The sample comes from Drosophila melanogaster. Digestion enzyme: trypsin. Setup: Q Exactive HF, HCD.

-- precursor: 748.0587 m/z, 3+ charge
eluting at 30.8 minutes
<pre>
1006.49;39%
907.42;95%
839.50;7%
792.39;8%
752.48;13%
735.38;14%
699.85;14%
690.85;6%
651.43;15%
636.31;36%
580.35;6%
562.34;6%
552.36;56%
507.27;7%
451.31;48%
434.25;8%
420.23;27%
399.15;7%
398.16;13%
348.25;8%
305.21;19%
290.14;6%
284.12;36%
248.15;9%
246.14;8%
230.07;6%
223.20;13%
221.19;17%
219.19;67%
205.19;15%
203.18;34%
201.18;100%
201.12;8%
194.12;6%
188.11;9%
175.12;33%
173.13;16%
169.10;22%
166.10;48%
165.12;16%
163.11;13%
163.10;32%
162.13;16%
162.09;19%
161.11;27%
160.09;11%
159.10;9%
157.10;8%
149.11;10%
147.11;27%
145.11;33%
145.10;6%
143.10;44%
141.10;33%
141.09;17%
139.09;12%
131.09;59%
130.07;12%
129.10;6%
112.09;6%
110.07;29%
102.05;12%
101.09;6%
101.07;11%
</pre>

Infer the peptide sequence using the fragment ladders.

A neutral mass of 2241.154 Da follows from the precursor at m/z 748.0587 with charge 3+.

y ions read from the C-terminal end; the starting point is water plus a proton (19.018):
y1 451.31: +432.29 = K(+304.21)
y2 552.36: +101.05 = T
y3 651.43: +99.07 = V
y5 839.50: +188.07 = possibly G + M, or S + T
What remains between the final y ion and the whole peptide (MH+)? 1402.66 = a gap (residues unknown)

b-ion series, N-terminus onward, starting at 1.007 (a proton):
b1 420.23: +419.22 = D with the terminal +304.21
b2 507.27: +87.04 = S
b3 636.31: +129.04 = E
b4 735.38: +99.07 = V
b5 792.39: +57.01 = G
b6 907.42: +115.03 = D
b7 1006.49: +99.07 = V

Joining the ladders at b 1006.49 and y 839.50: 397.18 = a gap (residues unknown)

So far the sequence reads [iTRAQ8plex]-DSEVGDV[397.18 Da][188.07 Da]VTK[iTRAQ8plex], with masses in place of the unread parts.

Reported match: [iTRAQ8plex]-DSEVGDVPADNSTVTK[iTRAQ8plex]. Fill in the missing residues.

PADN weighs 397.160, for the gap of 397.18.
ST weighs 188.080, for the gap of 188.07.
Calculated mass 2241.159 Da; observed 2241.154 Da.

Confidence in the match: 0.99
Matched peaks: 451.31 (y1) | 552.36 (y2) | 651.43 (y3) | 839.50 (y5) | 420.23 (b1) | 507.27 (b2) | 636.31 (b3) | 735.38 (b4) | 792.39 (b5) | 907.42 (b6) | 1006.49 (b7) | 284.12 (int PAD) | 398.16 (int PADN) | 102.05 (imm(E)) | 305.21 (cleaved tag)